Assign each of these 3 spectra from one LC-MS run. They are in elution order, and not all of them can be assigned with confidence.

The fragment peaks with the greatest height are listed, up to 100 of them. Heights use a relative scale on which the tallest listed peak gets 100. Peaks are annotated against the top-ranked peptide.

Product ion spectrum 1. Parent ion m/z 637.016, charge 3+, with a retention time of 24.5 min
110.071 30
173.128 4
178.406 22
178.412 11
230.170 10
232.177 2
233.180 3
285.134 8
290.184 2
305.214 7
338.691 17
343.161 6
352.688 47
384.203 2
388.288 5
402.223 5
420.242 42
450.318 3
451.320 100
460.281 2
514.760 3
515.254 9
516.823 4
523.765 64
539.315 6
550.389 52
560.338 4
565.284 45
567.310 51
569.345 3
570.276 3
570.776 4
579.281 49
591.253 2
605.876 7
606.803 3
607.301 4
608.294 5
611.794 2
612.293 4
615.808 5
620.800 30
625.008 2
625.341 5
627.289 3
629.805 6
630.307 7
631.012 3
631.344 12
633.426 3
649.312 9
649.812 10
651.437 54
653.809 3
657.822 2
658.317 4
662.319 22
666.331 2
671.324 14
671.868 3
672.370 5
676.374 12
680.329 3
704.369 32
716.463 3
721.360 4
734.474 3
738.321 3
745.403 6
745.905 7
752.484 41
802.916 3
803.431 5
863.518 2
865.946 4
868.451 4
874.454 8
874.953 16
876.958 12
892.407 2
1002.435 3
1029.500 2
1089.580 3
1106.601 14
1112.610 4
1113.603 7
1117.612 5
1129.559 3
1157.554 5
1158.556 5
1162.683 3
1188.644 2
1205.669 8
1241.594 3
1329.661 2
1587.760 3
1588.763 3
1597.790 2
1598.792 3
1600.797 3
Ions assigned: 451.320 (y1) | 550.389 (y2) | 651.437 (y3) | 752.484 (y4) | 1106.601 (y7) | 1205.669 (y8) | 671.868 (y9²⁺) | 745.403 (y10²⁺) | 420.242 (b1) | 567.310 (b2) | 704.369 (b3) | 352.688 (b3²⁺) | 803.431 (b4) | 402.223 (b4²⁺) | 1029.500 (b6) | 515.254 (b6²⁺) | 1157.554 (b7) | 579.281 (b7²⁺) | 629.805 (b8²⁺) | 680.329 (b9²⁺) | 633.426 (y3-H2O) | 734.474 (y4-H2O) | 863.518 (y5-NH3) | 1089.580 (y7-NH3) | 1188.644 (y8-NH3) | 570.276 (b7-H2O²⁺) | 620.800 (b8-H2O²⁺) | 671.324 (b9-H2O²⁺) | 539.315 (a2) | 676.374 (a3) | 1129.559 (a7) | 631.012 (precursor-H2O³⁺) | 631.344 (precursor-NH3³⁺) | 285.134 (int(FH)) | 384.203 (int(FHV)) | 110.071 (imm(H)) | 305.214 (tag ion) | 570.776 (b7-H2O²⁺ 13C) | 630.307 (b8²⁺ 13C) | 745.905 (y10²⁺ 13C) | 1158.556 (b7 13C)
Possible peptides:
  (+304.21)-DFHVD(-18.01)EQTTVK(+304.21) - 50%
  (+304.21)-DFHVDE(-18.01)QTTVK(+304.21) - 35%
Same sequence; the site is what is uncertain.
Precursor neutral mass: 1908.026 Da

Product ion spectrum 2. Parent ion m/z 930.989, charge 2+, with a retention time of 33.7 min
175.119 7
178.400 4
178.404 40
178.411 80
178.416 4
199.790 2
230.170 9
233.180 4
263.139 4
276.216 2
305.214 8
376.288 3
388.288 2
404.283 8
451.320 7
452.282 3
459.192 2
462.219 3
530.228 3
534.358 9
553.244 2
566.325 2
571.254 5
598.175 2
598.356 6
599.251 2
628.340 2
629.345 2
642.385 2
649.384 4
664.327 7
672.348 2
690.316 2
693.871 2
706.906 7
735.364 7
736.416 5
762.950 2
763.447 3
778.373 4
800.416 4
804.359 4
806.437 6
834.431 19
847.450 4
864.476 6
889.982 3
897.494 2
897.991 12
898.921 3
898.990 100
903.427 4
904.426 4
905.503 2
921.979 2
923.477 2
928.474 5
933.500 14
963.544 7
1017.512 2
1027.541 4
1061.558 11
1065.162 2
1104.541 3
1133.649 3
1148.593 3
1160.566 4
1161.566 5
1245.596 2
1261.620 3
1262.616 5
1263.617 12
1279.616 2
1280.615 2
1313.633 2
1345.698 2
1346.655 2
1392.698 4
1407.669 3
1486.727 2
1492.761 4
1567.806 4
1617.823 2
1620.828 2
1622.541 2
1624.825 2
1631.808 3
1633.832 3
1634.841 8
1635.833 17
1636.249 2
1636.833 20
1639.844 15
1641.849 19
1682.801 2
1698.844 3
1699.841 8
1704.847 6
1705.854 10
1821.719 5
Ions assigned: 451.320 (y1) | 598.356 (y2) | 800.416 (y4) | 928.474 (y5) | 1027.541 (y6) | 452.282 (b1) | 664.327 (b3) | 735.364 (b4) | 834.431 (b5) | 933.500 (b6) | 1061.558 (b7) | 1148.593 (b8) | 1263.617 (b9) | 534.358 (y2-CH4SO) | 649.384 (y3-CH4SO) | 736.416 (y4-CH4SO) | 864.476 (y5-CH4SO) | 963.544 (y6-CH4SO) | 1133.649 (y8-CH4SO) | 1345.698 (y10-CH4SO) | 1245.596 (b9-H2O) | 1346.655 (b10-CH4SO) | 806.437 (a5) | 905.503 (a6) | 898.990 (precursor-CH4SO²⁺) | 921.979 (precursor-H2O²⁺) | 305.214 (tag ion)
Possible peptides:
  (+304.21)-FD(-18.01)DAVVQSDM(+15.99)K(+304.21) - 45%
  (+304.21)-FDD(-18.01)AVVQSDM(+15.99)K(+304.21) - 45%
Same sequence; the site is what is uncertain.
Precursor neutral mass: 1859.963 Da

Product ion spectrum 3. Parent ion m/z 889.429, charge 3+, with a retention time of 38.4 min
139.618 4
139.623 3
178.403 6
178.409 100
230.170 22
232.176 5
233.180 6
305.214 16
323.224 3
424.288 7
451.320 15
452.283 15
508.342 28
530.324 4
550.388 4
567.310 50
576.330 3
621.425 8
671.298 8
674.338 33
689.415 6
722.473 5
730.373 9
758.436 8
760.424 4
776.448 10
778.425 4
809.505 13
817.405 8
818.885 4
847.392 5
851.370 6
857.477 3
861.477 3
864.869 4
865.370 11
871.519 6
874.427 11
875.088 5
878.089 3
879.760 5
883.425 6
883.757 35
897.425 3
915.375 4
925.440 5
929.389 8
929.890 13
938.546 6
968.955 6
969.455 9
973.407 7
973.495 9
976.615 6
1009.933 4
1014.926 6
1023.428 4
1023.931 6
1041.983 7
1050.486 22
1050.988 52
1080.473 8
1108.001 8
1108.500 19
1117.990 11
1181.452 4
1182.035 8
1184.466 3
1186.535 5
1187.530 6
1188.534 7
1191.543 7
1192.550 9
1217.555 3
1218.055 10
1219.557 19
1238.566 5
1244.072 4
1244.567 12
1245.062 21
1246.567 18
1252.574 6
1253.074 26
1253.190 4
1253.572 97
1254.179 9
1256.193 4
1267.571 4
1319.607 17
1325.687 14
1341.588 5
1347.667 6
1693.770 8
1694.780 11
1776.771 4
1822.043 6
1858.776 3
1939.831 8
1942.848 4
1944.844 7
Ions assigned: 451.320 (y1) | 508.342 (y2) | 621.425 (y3) | 722.473 (y4) | 809.505 (y5) | 938.546 (y6) | 1347.667 (y10) | 674.338 (y10²⁺) | 818.885 (y13²⁺) | 1693.770 (y14) | 847.392 (y14²⁺) | 925.440 (y16²⁺) | 968.955 (y17²⁺) | 1050.486 (y18²⁺) | 1108.001 (y19²⁺) | 452.283 (b1) | 567.310 (b2) | 730.373 (b3) | 817.405 (b4) | 874.427 (b5) | 973.495 (b6) | 1319.607 (b10) | 1041.983 (y18-NH3²⁺) | 424.288 (a1) | 883.425 (precursor-H2O³⁺) | 883.757 (precursor-NH3³⁺) | 305.214 (tag ion) | 969.455 (y17²⁺ 13C) | 1050.988 (y18²⁺ 13C) | 1108.500 (y19²⁺ 13C) | 1694.780 (y14 13C)
Possible peptides:
  (+304.21)-FDYSGVGSSDGNSEESTLGK(+304.21) and a sodium ion in place of a proton (+21.982 Da), position not fixed by the fragments - 90%
Precursor neutral mass: 2665.265 Da

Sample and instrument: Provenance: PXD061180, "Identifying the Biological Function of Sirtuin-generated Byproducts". Source species: Homo sapiens. Conditions of this sample: strain: HCT116; material: cell lysate; extract: soluble fraction after 48-58 °C heat gradient; multiplexed treatments: water control, O-acetyl-ADP-ribose, ADP-ribose, nicotinamide, NAD, AMP (1 mM each). Digested with trypsin. Spectra from Orbitrap Fusion Lumos, fragmentation method HCD.